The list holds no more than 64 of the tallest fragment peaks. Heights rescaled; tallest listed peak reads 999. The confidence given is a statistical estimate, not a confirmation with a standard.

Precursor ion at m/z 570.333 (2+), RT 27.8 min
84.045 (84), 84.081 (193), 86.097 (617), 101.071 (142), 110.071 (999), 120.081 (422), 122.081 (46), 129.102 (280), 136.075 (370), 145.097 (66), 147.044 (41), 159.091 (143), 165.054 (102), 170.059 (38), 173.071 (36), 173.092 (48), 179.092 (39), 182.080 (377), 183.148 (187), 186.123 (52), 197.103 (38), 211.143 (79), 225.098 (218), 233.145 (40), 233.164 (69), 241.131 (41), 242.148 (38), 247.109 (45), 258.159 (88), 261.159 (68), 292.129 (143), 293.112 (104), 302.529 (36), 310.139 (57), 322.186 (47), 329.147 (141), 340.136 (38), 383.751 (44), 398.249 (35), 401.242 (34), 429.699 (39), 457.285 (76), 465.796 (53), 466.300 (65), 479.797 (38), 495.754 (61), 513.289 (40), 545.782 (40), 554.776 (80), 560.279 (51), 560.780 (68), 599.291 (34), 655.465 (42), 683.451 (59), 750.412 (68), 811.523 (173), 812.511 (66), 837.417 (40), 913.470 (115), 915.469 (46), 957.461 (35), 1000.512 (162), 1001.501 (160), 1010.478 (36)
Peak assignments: 86.097 is imm(L/I), 120.081 is imm(F), 182.080 is y1, 136.075 is imm(Y), 84.081 is imm(K-NH3), 811.523 is b7, 101.071 is imm(Q), 329.147 is y2, 84.045 is imm(Q-NH3), 457.285 is b4, 145.097 is a2, 683.451 is b6, 173.092 is b2, 655.465 is a6, 479.797 is b8^2
Rank 1: ATKRLLQFY
Match confidence: very high, 99%
Other contenders: -
Modified residues: none | Elemental formula: C54H86N14O13 | Calculated mass: 1138.6499 Da | Organism: Homo sapiens | Neutral mass: 1138.651 Da

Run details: Sampled organism(s): Homo sapiens. The sample: material: kidney tumour tissue; clinical group: renal cell carcinoma; extract: HLA class I immunopeptides (W6/32 immunoprecipitation); fraction: 4. These peptides were analyzed without prior protease digestion. Data were collected on Q Exactive HF.